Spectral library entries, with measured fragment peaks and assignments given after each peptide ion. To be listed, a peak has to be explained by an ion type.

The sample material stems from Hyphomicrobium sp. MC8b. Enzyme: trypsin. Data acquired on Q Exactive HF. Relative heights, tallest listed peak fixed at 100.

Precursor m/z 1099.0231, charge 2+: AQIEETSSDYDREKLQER
{158.093, 4} y1-NH3
{175.119, 49} y1
{183.077, 10} b2-NH3
{200.103, 53} b2
{243.133, 4} int(IE)
{304.162, 5} y2
{313.188, 10} b3
{372.175, 5} int(IEE)
{432.222, 12} y3
{442.230, 11} b4
{545.304, 12} y4
{571.273, 5} b5
{609.813, 3} y9-H2O++
{610.312, 10} y9-NH3++
{618.820, 65} y9++
{673.398, 23} y5
{676.337, 4} y10++
{763.371, 11} y12++
{784.430, 8} y6-H2O
{802.436, 22} y6
{813.889, 27} y13++
{869.408, 4} y14-H2O++
{869.910, 4} y14-NH3++
{878.411, 18} y14++
{941.518, 12} y7-NH3
{958.542, 36} y7
{961.407, 4} b9
{999.473, 4} y16++
{1090.023, 43} prec-H2O++
{1090.516, 100} prec-NH3++
{1218.624, 9} y9-H2O
{1219.605, 10} y9-NH3
{1236.642, 21} y9
{1239.510, 4} b11
{1334.635, 4} y10-NH3
{1395.607, 4} b12
{1421.668, 8} y11-NH3
{1496.653, 4} a13
{1508.697, 12} y12-NH3
{1524.651, 10} b13
{1609.746, 8} y13-NH3
{1652.754, 7} b14
{1738.808, 4} y14-NH3
{1765.836, 4} b15
{1994.922, 4} a17
{2022.943, 21} b17
Posterior probability: 0.99

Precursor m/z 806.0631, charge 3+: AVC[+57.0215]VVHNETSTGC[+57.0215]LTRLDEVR
{171.113, 8} b2
{175.119, 54} y1
{232.112, 34} int(VC[+57.0215]-CO)
{237.134, 10} int(VH)
{252.109, 8} int(HN)
{260.107, 24} int(VC[+57.0215])
{274.187, 98} y2
{331.142, 100} b3
{359.173, 17} int(VC[+57.0215]V)
{403.230, 56} y3
{430.210, 32} b4
{631.337, 5} y5
{754.377, 19} y13++
{818.903, 19} y14++
{866.920, 8} y15-H2O++
{875.922, 88} y15++
{909.426, 7} b8
{935.941, 10} y16-NH3++
{944.453, 87} y16++
{993.981, 59} y17++
{1043.519, 22} y18++
{1123.539, 17} y19++
Posterior probability: 0.99

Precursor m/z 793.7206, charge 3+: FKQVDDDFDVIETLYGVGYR
{175.119, 23} y1
{187.145, 10} int(TL-CO)
{193.097, 11} int(YG-CO)
{197.128, 8} int(TL-H2O)
{200.139, 8} int(QV-CO)
{215.139, 22} int(TL)
{221.092, 7} int(YG)
{225.123, 7} int(IE-H2O)
{228.134, 9} int(QV)
{243.133, 13} int(IE)
{263.102, 6} int(DF)
{276.171, 11} b2
{338.182, 9} y2
{343.161, 20} int(QVD)
{346.088, 8} int(DDD)
{378.127, 8} int(DDF)
{378.178, 10} y3-NH3
{395.203, 19} y3
{456.230, 8} y8-NH3++
{493.158, 7} int(DDDF)
{494.275, 10} y4
{503.296, 6} b4
{551.293, 72} y5
{618.326, 8} b5
{714.356, 100} y6
{827.442, 28} y7
{848.381, 10} b7
{928.487, 44} y8
{1039.524, 11} y9-H2O
{1057.534, 44} y9
{1110.460, 32} b9
{1170.606, 16} y10
{1209.538, 25} b10
Posterior probability: 0.99

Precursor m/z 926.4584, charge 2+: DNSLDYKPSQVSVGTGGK
{129.102, 49} y1-H2O
{130.086, 6} y1-NH3
{136.075, 7} imm. Y
{147.112, 6} y1
{186.123, 3} y2-H2O
{202.082, 3} a2
{204.134, 11} y2
{212.067, 3} b2-H2O
{230.077, 31} b2
{261.155, 20} y3
{289.114, 5} a3
{292.165, 14} int(YK)
{295.139, 6} int(PSQ-H2O)
{299.099, 31} b3-H2O
{313.149, 11} int(PSQ)
{316.150, 15} int(SLD)
{317.109, 29} b3
{362.203, 11} y4
{401.214, 7} y5-H2O
{413.167, 3} b4-NH3
{419.225, 38} y5
{430.192, 6} b4
{518.292, 15} y6
{527.207, 6} b5-H2O
{545.217, 14} b5
{587.308, 3} y7-H2O
{605.324, 27} y7
{654.353, 2} y13++
{691.259, 2} b6-NH3
{704.391, 13} y8
{708.282, 3} b6
{832.446, 2} y9
{919.485, 8} y10
{998.524, 13} y11-H2O
{1016.535, 100} y11
{1144.631, 18} y12
{1307.693, 11} y13
{1422.710, 9} y14
Posterior probability: 0.99